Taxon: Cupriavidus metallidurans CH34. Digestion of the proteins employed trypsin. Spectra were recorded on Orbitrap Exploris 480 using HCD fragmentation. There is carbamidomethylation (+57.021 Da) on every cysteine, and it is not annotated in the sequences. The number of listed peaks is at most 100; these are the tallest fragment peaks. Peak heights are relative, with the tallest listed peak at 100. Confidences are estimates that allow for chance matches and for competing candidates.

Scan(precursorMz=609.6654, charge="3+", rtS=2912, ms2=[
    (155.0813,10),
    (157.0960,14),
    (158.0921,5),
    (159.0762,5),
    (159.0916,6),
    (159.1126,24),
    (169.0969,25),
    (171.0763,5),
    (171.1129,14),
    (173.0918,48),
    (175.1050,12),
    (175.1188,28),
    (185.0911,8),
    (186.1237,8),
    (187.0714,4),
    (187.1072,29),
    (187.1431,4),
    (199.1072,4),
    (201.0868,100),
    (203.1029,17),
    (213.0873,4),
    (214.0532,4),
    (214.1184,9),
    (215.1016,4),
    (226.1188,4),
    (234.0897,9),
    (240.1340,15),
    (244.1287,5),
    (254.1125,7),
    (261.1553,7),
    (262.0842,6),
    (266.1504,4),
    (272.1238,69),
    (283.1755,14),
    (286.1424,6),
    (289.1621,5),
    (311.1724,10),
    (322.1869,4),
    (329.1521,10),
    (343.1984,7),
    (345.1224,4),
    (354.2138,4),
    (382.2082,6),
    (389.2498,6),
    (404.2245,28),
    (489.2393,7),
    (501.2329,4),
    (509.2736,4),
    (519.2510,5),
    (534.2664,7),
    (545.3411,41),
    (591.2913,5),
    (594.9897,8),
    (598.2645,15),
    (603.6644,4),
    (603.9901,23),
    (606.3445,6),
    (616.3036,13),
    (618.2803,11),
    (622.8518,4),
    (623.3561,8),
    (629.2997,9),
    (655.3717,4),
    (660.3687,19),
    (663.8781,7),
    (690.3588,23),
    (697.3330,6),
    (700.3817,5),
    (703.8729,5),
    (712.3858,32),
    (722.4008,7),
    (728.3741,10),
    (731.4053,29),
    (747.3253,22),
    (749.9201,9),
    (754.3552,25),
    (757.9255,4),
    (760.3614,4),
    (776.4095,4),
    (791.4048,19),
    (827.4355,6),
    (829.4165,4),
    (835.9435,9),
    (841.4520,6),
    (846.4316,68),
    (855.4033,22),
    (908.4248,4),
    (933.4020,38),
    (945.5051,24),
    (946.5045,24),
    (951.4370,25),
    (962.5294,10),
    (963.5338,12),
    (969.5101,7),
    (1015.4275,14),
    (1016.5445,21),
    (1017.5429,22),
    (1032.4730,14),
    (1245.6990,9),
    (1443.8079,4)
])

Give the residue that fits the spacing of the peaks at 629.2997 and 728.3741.
They sit 99.0744 apart, and that matches valine (V) (residue mass 99.0684).

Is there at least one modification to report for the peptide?
Yes, the peptide bears deamidation on N13.

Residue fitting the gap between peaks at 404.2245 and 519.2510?
The gap comes to 115.0265. The residue that fits is asparagine (N) with deamidation, residue mass 115.0269.

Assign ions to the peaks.
- 175.1188: y1
- 404.2245: y3
- 519.2510: y4
- 616.3036: y5
- 663.8781: y11 2+
- 749.9201: y13 2+
- 835.9435: y15 2+
- 629.2997: b6
- 728.3741: b7
- 841.4520: b8
- 606.3445: b11 2+
- 712.3858: b13 2+
- 776.4095: b14 2+
- 158.0921: y1-NH3
- 969.5101: y8-NH3
- 827.4355: y15-NH3 2+
- 703.8729: b13-NH3 2+
- 603.6644: parent-H2O 3+
- 603.9901: parent-NH3 3+

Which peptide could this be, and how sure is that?
RGDATQVLTLRPN(+0.98)QTR (very high)

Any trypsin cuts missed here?
missed=1; after R1.

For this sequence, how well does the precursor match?
Compared with the calculated m/z (609.6659), the error amounts to -0.8 ppm.